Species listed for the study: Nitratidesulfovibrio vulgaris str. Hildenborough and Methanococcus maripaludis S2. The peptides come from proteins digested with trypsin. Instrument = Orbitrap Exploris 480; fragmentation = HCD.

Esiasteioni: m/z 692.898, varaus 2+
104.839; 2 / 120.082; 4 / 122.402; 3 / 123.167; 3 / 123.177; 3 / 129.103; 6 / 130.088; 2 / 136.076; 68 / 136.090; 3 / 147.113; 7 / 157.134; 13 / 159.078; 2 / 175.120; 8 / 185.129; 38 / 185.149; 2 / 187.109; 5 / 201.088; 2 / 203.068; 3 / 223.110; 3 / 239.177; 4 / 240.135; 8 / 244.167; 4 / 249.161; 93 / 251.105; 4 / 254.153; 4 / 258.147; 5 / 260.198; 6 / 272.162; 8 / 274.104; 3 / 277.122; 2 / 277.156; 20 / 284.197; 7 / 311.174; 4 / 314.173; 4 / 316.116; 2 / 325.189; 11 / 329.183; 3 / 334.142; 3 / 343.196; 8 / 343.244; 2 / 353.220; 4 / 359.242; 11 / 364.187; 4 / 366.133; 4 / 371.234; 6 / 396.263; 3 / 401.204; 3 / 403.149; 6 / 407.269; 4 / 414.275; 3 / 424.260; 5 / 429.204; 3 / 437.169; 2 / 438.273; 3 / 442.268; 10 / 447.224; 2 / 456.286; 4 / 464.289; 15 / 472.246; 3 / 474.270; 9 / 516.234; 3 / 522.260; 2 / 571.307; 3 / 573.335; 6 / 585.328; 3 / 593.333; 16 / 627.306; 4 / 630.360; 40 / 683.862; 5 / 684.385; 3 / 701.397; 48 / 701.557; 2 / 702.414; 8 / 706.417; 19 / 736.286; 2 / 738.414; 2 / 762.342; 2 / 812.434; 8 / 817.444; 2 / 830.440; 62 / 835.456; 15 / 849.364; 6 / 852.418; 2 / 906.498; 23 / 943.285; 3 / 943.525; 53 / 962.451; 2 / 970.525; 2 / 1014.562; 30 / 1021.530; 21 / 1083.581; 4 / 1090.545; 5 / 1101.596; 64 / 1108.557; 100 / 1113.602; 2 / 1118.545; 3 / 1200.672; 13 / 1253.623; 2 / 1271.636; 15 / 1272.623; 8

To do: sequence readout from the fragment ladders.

The precursor has m/z 692.898 and charge 2+, which gives a neutral mass of 1383.781 Da.

Take water plus a proton (19.018) as the start and read the y series from the C-terminus:
y1 175.120: +156.102 = R
y3 359.242: +184.122 = a gap (could be A + L/I, in either order)
y4 474.270: +115.028 = D
y5 573.335: +99.065 = V
y6 630.360: +57.025 = G
y7 701.397: +71.037 = A
y8 830.440: +129.043 = E
y9 943.525: +113.085 = L/I
y10 1014.562: +71.037 = A
y11 1101.596: +87.034 = S
y12 1200.672: +99.076 = V
Gap between the last y ion and the whole peptide (MH+): 184.12 = a gap (could be A + L/I, in either order)

b ladder, starting at 1.007 for a proton, read from the N-terminus:
b2 185.129: +184.122 = a gap (could be A + L/I, in either order)
b3 284.197: +99.068 = V
b4 371.234: +87.037 = S
b5 442.268: +71.034 = A

Reading, N- to C-terminus: [184.122]VSALEAGVD[184.122]R (unresolved stretches are given as masses). Any L could be I.

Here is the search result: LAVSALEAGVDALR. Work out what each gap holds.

184.122 Da is LA, whose residues add up to 184.121.
184.122 Da is AL, whose residues add up to 184.121.
Whole peptide: calculated 1383.772 Da, measured 1383.781.

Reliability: 99%
Assignments:
| m/z | ion |
|---|---|
| 175.12 | y1 |
| 359.24 | y3 |
| 474.27 | y4 |
| 573.34 | y5 |
| 630.36 | y6 |
| 701.40 | y7 |
| 830.44 | y8 |
| 943.53 | y9 |
| 1014.56 | y10 |
| 1101.60 | y11 |
| 1200.67 | y12 |
| 185.13 | b2 |
| 284.20 | b3 |
| 371.23 | b4 |
| 442.27 | b5 |
| 812.43 | y8-18 |
| 1083.58 | y11-18 |
| 353.22 | b4-18 |
| 424.26 | b5-18 |
| 157.13 | a2 |
| 414.28 | a5 |
| 159.08 | internal-SA |
| 187.11 | internal-VS |
| 201.09 | internal-EA |
| 240.14 | internal-AVS-18 |
| 254.15 | internal-SAL-18 |
| 258.15 | internal-AVS |
| 272.16 | internal-SAL |
| 314.17 | internal-ALE |
| 329.18 | internal-AVSA |
| 401.20 | internal-SALE |
Looks chimeric with: LYSDAEIEGFLK, 2+, precursor 692.86. Ions: y1 147.11, y2 260.20, b2 277.16, b3 364.19, y3 407.27, y4 464.29, y5 593.33, y6 706.42, y7 835.46, y8 906.50, y9 1021.53, y10 1108.56